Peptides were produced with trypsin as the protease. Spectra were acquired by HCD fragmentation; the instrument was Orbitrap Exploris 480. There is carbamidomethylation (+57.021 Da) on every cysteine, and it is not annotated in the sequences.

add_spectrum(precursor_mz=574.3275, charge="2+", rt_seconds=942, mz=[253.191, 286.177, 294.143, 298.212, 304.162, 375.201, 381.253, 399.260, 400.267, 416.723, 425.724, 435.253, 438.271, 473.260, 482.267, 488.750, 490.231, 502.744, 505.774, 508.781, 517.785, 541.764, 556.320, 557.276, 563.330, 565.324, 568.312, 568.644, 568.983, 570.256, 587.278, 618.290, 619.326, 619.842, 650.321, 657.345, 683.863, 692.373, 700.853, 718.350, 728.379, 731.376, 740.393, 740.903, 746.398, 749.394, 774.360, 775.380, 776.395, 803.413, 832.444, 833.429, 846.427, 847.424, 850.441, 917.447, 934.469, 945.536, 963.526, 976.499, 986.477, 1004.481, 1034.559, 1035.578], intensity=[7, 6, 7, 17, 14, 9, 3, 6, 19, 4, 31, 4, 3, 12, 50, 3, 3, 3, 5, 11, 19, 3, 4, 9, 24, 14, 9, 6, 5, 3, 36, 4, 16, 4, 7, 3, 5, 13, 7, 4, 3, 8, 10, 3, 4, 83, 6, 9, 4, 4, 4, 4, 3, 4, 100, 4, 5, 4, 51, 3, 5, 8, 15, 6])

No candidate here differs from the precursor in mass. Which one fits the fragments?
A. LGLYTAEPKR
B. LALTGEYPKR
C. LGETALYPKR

Choice B (LALTGEYPKR). Tally of matched b and y ions: 3 for A, 13 for B and 4 for C.

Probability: 99%
Peaks accounted for: 400.267 [y3] | 563.330 [y4] | 692.373 [y5] | 749.394 [y6] | 375.201 [y6 2+] | 850.441 [y7] | 425.724 [y7 2+] | 963.526 [y8] | 482.267 [y8 2+] | 1034.559 [y9] | 517.785 [y9 2+] | 298.212 [b3] | 399.260 [b4] | 416.723 [y7-H2O 2+] | 473.260 [y8-H2O 2+] | 508.781 [y9-H2O 2+] | 381.253 [b4-H2O] | 438.271 [b5-H2O] | 565.324 [prec-H2O 2+] | 286.177 [internal ALT]